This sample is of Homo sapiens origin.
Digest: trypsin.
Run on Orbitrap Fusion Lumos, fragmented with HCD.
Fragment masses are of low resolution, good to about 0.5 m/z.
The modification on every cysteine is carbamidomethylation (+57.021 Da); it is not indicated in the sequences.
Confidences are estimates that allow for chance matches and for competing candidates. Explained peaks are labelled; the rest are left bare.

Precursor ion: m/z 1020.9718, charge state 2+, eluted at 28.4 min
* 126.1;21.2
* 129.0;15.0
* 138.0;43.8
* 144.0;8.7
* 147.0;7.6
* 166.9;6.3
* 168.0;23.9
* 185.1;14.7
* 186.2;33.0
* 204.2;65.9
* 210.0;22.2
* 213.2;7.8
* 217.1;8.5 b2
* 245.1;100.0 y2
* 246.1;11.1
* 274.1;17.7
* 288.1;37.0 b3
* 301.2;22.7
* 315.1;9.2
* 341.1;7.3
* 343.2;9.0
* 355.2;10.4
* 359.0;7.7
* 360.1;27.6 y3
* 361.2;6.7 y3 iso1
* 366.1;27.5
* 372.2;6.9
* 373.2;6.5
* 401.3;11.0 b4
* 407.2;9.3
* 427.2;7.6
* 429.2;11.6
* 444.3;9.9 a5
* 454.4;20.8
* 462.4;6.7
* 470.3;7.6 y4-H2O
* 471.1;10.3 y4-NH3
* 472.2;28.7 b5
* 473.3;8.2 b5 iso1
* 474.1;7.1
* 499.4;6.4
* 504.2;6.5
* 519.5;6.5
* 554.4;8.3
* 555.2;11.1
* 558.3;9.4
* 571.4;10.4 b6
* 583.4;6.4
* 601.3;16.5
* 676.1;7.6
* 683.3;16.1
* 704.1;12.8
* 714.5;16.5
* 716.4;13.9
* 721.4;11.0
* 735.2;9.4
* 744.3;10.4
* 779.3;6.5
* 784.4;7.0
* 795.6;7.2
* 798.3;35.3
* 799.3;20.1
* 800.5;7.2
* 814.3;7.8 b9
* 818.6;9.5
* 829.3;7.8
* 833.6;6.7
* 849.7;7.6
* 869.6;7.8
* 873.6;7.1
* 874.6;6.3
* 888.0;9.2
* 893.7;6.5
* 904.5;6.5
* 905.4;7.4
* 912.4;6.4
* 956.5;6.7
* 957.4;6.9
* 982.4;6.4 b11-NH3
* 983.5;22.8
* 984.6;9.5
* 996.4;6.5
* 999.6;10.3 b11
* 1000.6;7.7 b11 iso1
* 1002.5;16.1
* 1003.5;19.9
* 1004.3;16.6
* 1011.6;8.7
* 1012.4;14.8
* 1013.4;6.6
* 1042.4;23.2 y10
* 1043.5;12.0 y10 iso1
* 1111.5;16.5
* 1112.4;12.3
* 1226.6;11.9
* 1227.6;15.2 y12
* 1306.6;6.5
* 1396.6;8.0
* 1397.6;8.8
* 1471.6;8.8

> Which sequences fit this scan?
SEALAVDGAGKPGAEEAQDPE 0.99

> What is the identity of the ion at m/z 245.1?
At m/z 245.1 the ion is y2, which denotes the last 2 residues (PE), charge 1+.

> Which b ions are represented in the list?
b2, b3, b4, b5, b6, b9 and b11.

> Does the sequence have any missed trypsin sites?
No site was missed.

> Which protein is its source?
Chromogranin-A (CHGA, P10645), residues 272 to 292.